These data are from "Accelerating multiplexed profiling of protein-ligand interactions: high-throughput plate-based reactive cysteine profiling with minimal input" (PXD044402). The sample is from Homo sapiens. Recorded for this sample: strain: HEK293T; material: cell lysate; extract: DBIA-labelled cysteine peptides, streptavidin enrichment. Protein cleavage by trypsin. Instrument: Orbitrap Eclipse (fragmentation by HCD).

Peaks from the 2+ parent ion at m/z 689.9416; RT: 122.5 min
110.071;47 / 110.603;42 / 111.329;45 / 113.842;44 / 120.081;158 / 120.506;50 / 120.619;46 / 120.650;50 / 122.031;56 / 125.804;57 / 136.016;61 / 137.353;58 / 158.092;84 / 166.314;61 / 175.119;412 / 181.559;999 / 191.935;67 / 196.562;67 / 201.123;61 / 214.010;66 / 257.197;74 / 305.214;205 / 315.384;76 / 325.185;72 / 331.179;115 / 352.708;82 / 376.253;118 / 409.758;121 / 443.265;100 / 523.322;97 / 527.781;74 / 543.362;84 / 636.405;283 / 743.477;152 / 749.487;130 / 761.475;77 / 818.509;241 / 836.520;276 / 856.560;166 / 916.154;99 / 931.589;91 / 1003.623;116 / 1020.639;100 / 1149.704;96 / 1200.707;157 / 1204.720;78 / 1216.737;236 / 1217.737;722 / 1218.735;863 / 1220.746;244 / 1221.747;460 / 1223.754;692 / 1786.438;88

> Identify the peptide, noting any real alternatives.
[+304.2071]-AFLLSLAALR
Confidence: 99%
Alternative assignments: nothing close

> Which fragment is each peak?
120.081,Imm-F
158.092,y1-NH3
175.119,y1
305.214,cleaved tag
376.253,b1
523.322,b2
543.362,y5
636.405,b3
743.477,y7
749.487,b4
818.509,b5-H2O
836.520,b5
856.560,y8
931.589,b6-H2O
1003.623,y9
1020.639,b7